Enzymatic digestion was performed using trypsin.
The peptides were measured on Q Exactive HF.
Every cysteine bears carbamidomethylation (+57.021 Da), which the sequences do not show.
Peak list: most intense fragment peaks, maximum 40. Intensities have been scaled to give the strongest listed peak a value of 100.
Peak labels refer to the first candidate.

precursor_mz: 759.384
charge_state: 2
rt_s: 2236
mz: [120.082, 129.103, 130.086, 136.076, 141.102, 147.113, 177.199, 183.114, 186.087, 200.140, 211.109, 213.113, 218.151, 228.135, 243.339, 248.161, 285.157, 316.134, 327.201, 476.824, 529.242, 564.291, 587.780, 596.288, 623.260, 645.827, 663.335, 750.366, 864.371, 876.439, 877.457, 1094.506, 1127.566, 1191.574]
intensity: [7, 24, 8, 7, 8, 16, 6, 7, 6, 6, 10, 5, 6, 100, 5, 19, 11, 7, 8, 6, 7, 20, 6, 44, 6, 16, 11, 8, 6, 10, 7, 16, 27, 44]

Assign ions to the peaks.
y1 = 147.113; y2 = 248.161; y6 = 663.335; y8 = 876.439; y10 = 1094.506; y11 = 1191.574; y11(2+) = 596.288; y12(2+) = 645.827; b2 = 228.135; b3 = 327.201; y1-H2O = 129.103; y1-NH3 = 130.086; y11-CH4SO = 1127.566; y11-CH4SO(2+) = 564.291; y11-NH3(2+) = 587.780; b2-NH3 = 211.109; a2 = 200.140; parent-H2O(2+) = 750.366; PAM[Oxidation] internal = 316.134; PAM[Oxidation]NV internal = 529.242

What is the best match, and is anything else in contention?
* LNVPAM[Oxidation]NVNDSVTK (99%)

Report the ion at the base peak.
m/z 228.135 is identified as b2, representing the first 2 residues (LN), charge 1+.